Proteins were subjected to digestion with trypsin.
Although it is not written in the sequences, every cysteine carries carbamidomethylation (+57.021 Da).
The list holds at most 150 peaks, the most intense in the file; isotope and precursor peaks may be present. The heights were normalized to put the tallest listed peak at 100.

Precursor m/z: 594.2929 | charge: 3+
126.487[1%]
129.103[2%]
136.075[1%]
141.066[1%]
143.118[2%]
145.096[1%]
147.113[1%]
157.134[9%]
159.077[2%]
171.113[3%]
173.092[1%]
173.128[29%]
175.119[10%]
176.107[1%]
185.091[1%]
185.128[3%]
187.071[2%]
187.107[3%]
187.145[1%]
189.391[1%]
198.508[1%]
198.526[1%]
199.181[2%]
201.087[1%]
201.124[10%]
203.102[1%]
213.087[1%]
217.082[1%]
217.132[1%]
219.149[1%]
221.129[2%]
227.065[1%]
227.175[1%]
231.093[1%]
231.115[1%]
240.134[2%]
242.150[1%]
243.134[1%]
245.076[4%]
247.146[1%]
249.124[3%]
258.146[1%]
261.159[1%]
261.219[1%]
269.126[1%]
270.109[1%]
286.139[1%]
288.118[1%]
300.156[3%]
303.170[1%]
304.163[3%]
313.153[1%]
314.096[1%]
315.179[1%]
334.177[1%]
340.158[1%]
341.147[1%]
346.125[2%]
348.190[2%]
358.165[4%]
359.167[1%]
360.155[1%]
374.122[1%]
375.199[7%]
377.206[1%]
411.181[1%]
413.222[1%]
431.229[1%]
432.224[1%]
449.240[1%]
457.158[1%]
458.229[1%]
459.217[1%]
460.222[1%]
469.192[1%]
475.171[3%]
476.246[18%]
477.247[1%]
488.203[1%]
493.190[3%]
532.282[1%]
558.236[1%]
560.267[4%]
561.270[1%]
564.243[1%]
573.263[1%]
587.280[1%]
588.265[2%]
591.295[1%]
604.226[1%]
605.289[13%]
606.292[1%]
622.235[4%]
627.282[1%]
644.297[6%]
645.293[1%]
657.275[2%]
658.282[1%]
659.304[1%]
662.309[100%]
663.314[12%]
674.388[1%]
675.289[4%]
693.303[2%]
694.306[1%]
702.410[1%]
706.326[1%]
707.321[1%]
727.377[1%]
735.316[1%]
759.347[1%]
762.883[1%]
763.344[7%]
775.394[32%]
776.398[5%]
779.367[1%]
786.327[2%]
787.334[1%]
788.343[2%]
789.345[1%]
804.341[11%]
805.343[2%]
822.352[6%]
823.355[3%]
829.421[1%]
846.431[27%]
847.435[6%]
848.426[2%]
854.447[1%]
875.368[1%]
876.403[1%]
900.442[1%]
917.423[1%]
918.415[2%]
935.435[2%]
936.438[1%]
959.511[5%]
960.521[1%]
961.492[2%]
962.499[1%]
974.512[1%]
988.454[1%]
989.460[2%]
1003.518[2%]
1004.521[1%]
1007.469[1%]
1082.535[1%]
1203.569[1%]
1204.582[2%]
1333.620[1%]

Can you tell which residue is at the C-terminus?
R = arginine.

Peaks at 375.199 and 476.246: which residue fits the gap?
Observed difference: 101.047. Matching residue: threonine (T). Residue mass: 101.048.

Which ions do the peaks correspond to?
175.119 -> y1 +R, 304.163 -> y2 +E, 375.199 -> y3 +A, 476.246 -> y4 +T, 605.289 -> y5 +E, 662.309 -> y6 +G, 775.394 -> y7 +I, 846.431 -> y8 +A, 959.511 -> y9 +I, 201.124 -> b2 +SL, 348.190 -> b3 +F, 449.240 -> b4 +T, 693.303 -> b6 +ED, 822.352 -> b7 +E, 935.435 -> b8 +I, 459.217 -> y4-NH3, 587.280 -> y5-H2O, 588.265 -> y5-NH3, 644.297 -> y6-H2O, 431.229 -> b4-H2O, 560.267 -> b5-H2O, 804.341 -> b7-H2O, 917.423 -> b8-H2O, 988.454 -> b9-H2O, 173.128 -> a2, 143.118 -> int(IG-CO), 145.096 -> int(TA-CO), 157.134 -> int(IA-CO), 159.077 -> int(GE-CO), 171.113 -> int(IG), 173.092 -> int(TA), 185.128 -> int(IA), 187.071 -> int(GE), 201.087 -> int(AE), 217.082 -> int(ED-CO), 221.129 -> int(FT-CO), 227.065 -> int(ED-H2O), 231.115 -> int(FT-H2O), 242.150 -> int(AIG), 243.134 -> int(EI), 245.076 -> int(ED), 249.124 -> int(FT), 261.159 -> int(LF), 270.109 -> int(GET-H2O), 288.118 -> int(GET), 300.156 -> int(IGE), 346.125 -> int(TED), 374.122 -> int(EDE), 493.190 -> int(FTED), 460.222 -> y4-NH3 isotope, 477.247 -> y4 isotope, 561.270 -> b5-H2O isotope, 606.292 -> y5 isotope, 663.314 -> y6 isotope, 694.306 -> b6 isotope, 776.398 -> y7 isotope, 805.343 -> b7-H2O isotope, 823.355 -> b7 isotope, 847.435 -> y8 isotope, 936.438 -> b8 isotope, 960.521 -> y9 isotope

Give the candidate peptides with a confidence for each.
1. SLFTEDEIAIGETAER: near certain, 99%

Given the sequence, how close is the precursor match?
Taking 594.2915 as the calculated m/z, the error equals +2.4 ppm.